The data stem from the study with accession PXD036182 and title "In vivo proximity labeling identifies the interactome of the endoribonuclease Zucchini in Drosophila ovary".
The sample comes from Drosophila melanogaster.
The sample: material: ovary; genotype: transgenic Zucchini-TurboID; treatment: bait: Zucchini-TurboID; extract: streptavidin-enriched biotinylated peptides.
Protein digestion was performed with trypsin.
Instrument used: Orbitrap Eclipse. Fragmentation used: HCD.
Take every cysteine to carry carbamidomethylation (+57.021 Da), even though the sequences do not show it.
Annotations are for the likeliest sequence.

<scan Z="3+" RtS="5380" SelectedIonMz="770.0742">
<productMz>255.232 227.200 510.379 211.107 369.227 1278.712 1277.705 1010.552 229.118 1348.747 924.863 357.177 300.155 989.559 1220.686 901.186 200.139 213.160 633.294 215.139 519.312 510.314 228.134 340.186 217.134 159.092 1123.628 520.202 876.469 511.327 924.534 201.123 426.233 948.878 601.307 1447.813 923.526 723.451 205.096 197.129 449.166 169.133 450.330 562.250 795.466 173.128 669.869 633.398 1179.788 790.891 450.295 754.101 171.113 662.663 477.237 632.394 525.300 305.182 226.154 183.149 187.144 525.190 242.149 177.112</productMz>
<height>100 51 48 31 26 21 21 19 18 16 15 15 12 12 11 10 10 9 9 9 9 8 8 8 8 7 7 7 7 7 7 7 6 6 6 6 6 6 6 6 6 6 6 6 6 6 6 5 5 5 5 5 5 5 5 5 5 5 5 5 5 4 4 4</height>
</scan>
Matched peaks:
y3 +SAK 305.182
y5 +TL 519.312
y6 +L 632.394
y7 +Y 795.466
y8 +Q 923.526
y9 +S 1010.552
y10 +L 1123.628
y11 +P 1220.686
y12 +G 1277.705
y13 +A 1348.747
y14 +V 1447.813
b2 +(+42.01)-SV 229.118
b3 +A 300.155
b4 +G 357.177
b6 +FE 633.294
y2-H2O 200.139
b2-H2O 211.107
a2 201.123
internal-VAG 228.134
internal-PLSQ 426.233
internal-GFED 449.166
y8 M+1 924.534
y12 M+1 1278.712
Peptide: (+42.01)-SVAGFEDIVAGPLSQYLTLSAK
Assignment confidence: 0.99
Other candidates: none
Mods: acetylation on the N-terminus | Calculated monoisotopic mass: 2307.1998 Da | Precursor error: +0.4 ppm | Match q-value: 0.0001 | Order taken from the database: S1-V2, F5-E6, D7-I8, T18-L19, S20-K22